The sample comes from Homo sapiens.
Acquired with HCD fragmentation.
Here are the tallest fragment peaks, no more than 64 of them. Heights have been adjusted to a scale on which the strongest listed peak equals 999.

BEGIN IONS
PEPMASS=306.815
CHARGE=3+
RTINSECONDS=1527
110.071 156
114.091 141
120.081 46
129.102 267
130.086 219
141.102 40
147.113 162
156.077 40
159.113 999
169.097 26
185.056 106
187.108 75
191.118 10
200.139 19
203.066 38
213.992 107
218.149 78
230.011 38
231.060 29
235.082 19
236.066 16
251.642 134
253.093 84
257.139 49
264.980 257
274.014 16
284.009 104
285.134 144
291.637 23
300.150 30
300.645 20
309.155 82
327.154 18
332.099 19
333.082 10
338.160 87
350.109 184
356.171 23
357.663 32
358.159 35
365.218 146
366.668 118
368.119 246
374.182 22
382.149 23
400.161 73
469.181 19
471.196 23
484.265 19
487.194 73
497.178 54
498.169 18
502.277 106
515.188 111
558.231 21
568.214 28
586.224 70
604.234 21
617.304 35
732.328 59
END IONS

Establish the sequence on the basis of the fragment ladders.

The precursor ion at m/z 306.815 carries charge 3+, so its neutral mass is 917.423 Da.

y-ion ladder, read starting at the C-terminus, from H2O plus a proton (19.018):
y1 147.113: +128.095 = K
y2 218.149: +71.036 = A
y3 365.218: +147.069 = F
y4 502.277: +137.059 = H
y5 617.304: +115.027 = D
y6 732.328: +115.024 = D
How far from the last y ion to MH+? 186.10 = possibly S + V (order not shown)

Putting the steps together: <gap 186.10>DDHFAK. This is not a full sequence.

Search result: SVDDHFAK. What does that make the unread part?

SV accounts for the 186.10 gap (calc. 186.100).
Peptide mass: 917.424 Da (calculated).

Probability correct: 99%
Matched peaks:
mz,ion
110.07,immonium H
120.08,immonium F
129.10,y1-H2O
130.09,y1-NH3
147.11,y1
159.11,a2
169.10,b2-H2O
187.11,b2
200.14,y2-H2O
203.07,int. DD-CO
218.15,y2
231.06,int. DD
251.64,y4 2+
253.09,int. DH
257.14,int. HF-CO
285.13,int. HF
300.15,y5-H2O 2+
300.65,y5-NH3 2+
309.16,y5 2+
356.17,int. HFA
357.66,y6-H2O 2+
358.16,y6-NH3 2+
365.22,y3
366.67,y6 2+
368.12,int. DDH
400.16,int. DHF
471.20,int. DHFA
484.27,y4-H2O
502.28,y4
515.19,int. DDHF
617.30,y5
732.33,y6